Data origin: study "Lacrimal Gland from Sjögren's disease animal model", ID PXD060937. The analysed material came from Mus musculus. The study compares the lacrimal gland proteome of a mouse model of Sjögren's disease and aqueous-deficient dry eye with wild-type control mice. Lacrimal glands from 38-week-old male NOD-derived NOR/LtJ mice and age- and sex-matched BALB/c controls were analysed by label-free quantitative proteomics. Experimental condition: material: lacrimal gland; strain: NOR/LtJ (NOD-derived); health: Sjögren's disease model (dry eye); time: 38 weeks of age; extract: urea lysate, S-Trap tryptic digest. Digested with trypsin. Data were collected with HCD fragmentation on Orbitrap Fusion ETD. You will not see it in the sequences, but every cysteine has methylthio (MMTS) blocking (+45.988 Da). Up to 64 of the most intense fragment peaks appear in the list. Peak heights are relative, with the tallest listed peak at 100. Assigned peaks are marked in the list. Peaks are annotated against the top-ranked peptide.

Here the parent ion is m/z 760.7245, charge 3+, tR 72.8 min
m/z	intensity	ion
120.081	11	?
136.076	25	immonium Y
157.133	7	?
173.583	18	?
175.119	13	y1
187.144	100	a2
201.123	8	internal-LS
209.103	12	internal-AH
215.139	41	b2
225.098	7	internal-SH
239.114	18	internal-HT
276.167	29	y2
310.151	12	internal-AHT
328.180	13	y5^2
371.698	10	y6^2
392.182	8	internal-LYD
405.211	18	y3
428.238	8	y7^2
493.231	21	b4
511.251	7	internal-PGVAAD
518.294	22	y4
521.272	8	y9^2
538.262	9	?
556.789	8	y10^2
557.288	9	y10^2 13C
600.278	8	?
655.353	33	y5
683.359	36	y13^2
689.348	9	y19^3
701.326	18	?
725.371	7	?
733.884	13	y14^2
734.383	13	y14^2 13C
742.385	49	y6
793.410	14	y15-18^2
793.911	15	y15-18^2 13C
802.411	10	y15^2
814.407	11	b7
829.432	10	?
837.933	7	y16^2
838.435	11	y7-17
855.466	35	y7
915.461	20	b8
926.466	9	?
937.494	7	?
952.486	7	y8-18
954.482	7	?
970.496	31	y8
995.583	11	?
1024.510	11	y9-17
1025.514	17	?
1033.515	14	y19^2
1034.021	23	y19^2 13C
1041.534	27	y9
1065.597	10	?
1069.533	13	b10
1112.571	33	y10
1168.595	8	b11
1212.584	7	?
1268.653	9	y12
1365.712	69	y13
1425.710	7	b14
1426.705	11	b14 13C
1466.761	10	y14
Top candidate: TLYDIAHTPGVAADLSHIETR
How sure: near certain
Modified residues: none
Calculated monoisotopic mass: 2279.1546 Da
Error: -1.3 ppm
Matched intensity: 86%
Backbone bonds with an ion: 18 of 20
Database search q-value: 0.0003
Source protein: Malate dehydrogenase, mitochondrial (Mdh2, P08249)
Protein positions: 54-74
Protein's organism: Mus musculus
Precursor neutral mass: 2279.152 Da
Cleavage: one end was not made by the enzyme
Residues the ladder does not order: T1-L2, Y3-D4